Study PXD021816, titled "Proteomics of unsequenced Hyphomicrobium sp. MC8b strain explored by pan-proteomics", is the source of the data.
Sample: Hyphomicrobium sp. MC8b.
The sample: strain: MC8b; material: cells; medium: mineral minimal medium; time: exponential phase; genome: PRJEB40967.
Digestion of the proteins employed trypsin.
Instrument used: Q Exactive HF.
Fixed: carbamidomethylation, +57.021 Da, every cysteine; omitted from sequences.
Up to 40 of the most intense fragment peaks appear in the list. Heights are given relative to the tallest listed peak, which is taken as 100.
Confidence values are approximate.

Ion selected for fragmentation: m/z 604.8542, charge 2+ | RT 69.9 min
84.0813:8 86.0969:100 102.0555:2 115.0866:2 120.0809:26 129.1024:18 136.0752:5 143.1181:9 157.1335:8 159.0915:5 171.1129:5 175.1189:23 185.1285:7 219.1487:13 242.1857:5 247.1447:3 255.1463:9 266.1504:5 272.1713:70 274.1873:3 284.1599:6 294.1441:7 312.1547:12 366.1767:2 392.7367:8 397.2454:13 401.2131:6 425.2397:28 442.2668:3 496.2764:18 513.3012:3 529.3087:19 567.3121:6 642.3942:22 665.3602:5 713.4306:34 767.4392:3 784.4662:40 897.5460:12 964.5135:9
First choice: (pyro)-QSILAALKEPR (confident)
Formula: C54H93N15O16
Theoretical neutral mass: 1207.6925 Da
Error: +1.1 ppm
Matched intensity: 80%
Precursor neutral mass: 1207.694 Da
Interpreted peaks:
84.0813 8 imm K-NH3
86.0969 100 imm L/I
102.0555 2 imm E
115.0866 2 unassigned
120.0809 26 unassigned
129.1024 18 unassigned
136.0752 5 unassigned
143.1181 9 unassigned
157.1335 8 int. LA-CO
159.0915 5 unassigned
171.1129 5 unassigned
175.1189 23 y1
185.1285 7 int. LA
219.1487 13 unassigned
242.1857 5 int. LK
247.1447 3 unassigned
255.1463 9 y2-NH3
266.1504 5 unassigned
272.1713 70 y2
274.1873 3 unassigned
284.1599 6 a3
294.1441 7 b3-H2O
312.1547 12 b3
366.1767 2 unassigned
392.7367 8 y7(2+)
397.2454 13 a4
401.2131 6 y3
425.2397 28 b4
442.2668 3 int. ALKE
496.2764 18 b5
513.3012 3 unassigned
529.3087 19 y4
567.3121 6 b6
642.3942 22 y5
665.3602 5 unassigned
713.4306 34 y6
767.4392 3 y7-NH3
784.4662 40 y7
897.5460 12 y8
964.5135 9 unassigned